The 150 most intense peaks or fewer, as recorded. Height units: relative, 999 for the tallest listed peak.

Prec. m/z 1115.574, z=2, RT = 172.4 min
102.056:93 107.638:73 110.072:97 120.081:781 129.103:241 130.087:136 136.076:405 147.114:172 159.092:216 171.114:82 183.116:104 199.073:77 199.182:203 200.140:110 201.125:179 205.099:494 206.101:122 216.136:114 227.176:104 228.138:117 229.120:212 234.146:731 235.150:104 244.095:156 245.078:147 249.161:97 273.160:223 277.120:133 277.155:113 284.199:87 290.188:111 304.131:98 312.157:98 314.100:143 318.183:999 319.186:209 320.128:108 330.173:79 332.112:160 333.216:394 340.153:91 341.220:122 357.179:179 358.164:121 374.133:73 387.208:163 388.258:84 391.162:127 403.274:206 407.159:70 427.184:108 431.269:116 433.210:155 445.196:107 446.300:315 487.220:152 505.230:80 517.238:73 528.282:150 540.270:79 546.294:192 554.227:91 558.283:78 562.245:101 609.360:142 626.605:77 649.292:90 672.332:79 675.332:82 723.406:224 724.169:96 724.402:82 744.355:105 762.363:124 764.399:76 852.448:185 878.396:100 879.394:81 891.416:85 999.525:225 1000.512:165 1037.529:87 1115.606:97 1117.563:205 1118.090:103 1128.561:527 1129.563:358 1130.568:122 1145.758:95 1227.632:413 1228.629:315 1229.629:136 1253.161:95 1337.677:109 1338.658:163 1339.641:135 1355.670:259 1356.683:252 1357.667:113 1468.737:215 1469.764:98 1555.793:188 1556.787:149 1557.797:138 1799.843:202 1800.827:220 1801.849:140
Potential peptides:
* FGLLDESLQVEFENYLVSK - very high
Elemental formula: C103H156N22O33 | Calculated mass: 2229.1205 Da | Explained intensity: 74% | Protein match: Mam33p (MAM33, A0A1D8PRG4) | Location: 212-230 | Taxon: Candida albicans | Measured neutral mass: 2229.133 Da | Order taken from the database: F1-G2
Fragment assignments: 102.056 is imm. E | 120.081 is imm. F | 129.103 is y1-H2O | 130.087 is y1-NH3 | 136.076 is imm. Y | 147.114 is y1 | 171.114 is internal-GL | 183.116 is internal-SL-H2O | 199.182 is internal-LL-CO | 201.125 is internal-SL | 205.099 is b2 | 206.101 is b2+i | 216.136 is y2-H2O | 227.176 is internal-LL | 229.120 is internal-LD | 234.146 is y2 | 235.150 is y2+i | 244.095 is internal-EN | 245.078 is internal-DE | 249.161 is internal-YL-CO | 277.120 is internal-EF | 277.155 is internal-YL | 284.199 is internal-GLL | 290.188 is a3 | 314.100 is internal-DES-H2O | 318.183 is b3 | 319.186 is b3+i | 332.112 is internal-DES | 333.216 is y3 | 340.153 is internal-LDE-H2O | 341.220 is internal-LQV | 357.179 is internal-QVE | 358.164 is internal-LDE | 391.162 is internal-FEN | 403.274 is a4 | 407.159 is internal-ENY | 431.269 is b4 | 445.196 is internal-LDES | 446.300 is y4 | 505.230 is internal-VEFE | 528.282 is b5-H2O | 546.294 is b5 | 554.227 is internal-FENY | 609.360 is y5 | 675.332 is b6 | 723.406 is y6 | 744.355 is b7-H2O | 762.363 is b7 | 852.448 is y7 | 891.416 is y15-H2O^2 | 999.525 is y8 | 1128.561 is y9 | 1129.563 is y9+i | 1130.568 is y9+2i | 1227.632 is y10 | 1228.629 is y10+i | 1229.629 is y10+2i | 1337.677 is y11-H2O | 1338.658 is y11-NH3 | 1355.670 is y11 | 1356.683 is y11+i | 1555.793 is y13 | 1556.787 is y13+i | 1557.797 is y13+2i | 1799.843 is y15

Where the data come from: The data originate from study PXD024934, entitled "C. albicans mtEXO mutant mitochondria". The material is from Candida albicans. Enzymatic digestion was performed using trypsin. Acquired on LTQ Orbitrap Elite with HCD.